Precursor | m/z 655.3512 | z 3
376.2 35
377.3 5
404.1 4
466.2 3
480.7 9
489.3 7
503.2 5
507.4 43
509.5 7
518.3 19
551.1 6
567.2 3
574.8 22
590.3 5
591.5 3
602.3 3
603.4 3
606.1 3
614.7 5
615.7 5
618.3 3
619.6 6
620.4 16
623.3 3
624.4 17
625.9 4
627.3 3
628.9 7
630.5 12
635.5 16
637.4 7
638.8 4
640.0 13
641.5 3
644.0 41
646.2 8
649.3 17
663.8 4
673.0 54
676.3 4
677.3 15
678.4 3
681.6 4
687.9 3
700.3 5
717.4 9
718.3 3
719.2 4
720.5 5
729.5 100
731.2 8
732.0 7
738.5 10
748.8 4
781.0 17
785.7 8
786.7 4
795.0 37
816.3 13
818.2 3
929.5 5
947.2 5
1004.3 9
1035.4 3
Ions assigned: y(1) +K[TMT6plex] (376.2), y(2) +M (507.4), y(3) +L (620.4), y(4) +G (677.3), y(6)++ +PW (480.7), b(3) +[TMT6plex]-QLM[Oxidation] (618.3), b(7) (1004.3), b(9)++ +PW (644.0), b(10)++ +G (673.0), b(11)++ +L (729.5), b(12)++ +M (795.0), y(11)-H2O++ (738.5), b(9)-H2O++ (635.5), a(3) (590.3), p-H2O+++ (649.3), y(1) iso1 (377.3), y(4) iso1 (678.4)
Likeliest peptide: [TMT6plex]-QLM[Oxidation]AEEGPWGLMK[TMT6plex] (confidence 99%)
PTMs: a TMT 6/10/11-plex tag on the N-terminus, oxidation on M3 and a TMT 6/10/11-plex tag on K13 | Chemical formula: C82[13C]8H144N18[15N]2O24S2 | Theoretical neutral mass: 1963.0313 Da | Precursor error: +0.2 ppm | Precursor neutral mass: 1963.032 Da | Order taken from the database: Q1-M3, A4-G7, P8-W9

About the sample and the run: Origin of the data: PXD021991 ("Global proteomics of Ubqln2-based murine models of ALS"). The study's record names Homo sapiens and Mus musculus. The study asks how loss or mutation of the proteasome shuttle UBQLN2, linked to familial ALS/FTD, changes the proteome of mouse neural tissue. This dataset is one TMT10-plex of hippocampus from Ubqln2 knockout and wild-type littermate male mice. It was split into 12 high-pH reversed-phase fractions, each analysed by SPS-MS3. Peptides were produced with trypsin as the protease. MS2 fragmentation method: CID. The fragment scans are low resolution (about ±0.5 m/z).